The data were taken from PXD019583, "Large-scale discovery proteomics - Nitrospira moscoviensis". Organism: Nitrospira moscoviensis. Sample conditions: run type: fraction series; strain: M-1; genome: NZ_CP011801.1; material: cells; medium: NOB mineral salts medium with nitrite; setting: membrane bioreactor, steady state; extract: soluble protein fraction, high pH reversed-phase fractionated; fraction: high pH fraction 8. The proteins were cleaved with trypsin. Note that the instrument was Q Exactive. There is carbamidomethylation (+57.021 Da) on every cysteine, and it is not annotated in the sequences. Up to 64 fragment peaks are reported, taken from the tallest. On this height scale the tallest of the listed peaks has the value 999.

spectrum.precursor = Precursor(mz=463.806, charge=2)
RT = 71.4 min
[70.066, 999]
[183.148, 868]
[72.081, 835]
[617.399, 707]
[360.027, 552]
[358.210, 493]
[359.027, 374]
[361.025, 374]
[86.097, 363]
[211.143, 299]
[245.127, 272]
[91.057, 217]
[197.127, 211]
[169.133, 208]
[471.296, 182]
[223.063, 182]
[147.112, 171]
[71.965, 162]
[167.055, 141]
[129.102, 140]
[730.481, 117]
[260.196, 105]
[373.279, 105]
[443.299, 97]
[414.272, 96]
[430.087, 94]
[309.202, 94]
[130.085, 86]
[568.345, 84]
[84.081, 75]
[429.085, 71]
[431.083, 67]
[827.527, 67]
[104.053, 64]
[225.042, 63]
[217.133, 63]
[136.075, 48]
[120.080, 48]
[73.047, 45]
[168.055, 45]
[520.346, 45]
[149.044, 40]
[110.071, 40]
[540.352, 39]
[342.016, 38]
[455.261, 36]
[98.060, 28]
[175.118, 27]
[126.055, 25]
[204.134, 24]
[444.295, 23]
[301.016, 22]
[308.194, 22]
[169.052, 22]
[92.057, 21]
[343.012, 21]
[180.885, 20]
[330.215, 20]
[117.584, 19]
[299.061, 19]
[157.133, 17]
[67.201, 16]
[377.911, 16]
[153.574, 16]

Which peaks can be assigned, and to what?
147.112 [y1 +K], 260.196 [y2 +I], 373.279 [y3 +L], 520.346 [y4 +F], 617.399 [y5 +P], 309.202 [y5++], 730.481 [y6 +L], 827.527 [y7 +P], 414.272 [y7++], 197.127 [b2 +VP], 129.102 [y1-H2O], 130.085 [y1-NH3], 169.133 [a2], 183.148 [internal-PL-CO], 211.143 [internal-PL], 217.133 [internal-PF-CO], 245.127 [internal-PF], 308.194 [internal-PLP], 358.210 [internal-LPF], 455.261 [internal-PLPF], 471.296 [internal-LPFL], 568.345 [internal-PLPFL], 70.066 [imm(P)], 72.081 [imm(V)], 84.081 [imm(K-NH3)], 86.097 [imm(L/I)], 120.080 [imm(F)]

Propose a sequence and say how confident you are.
VPLPFLIK [99%]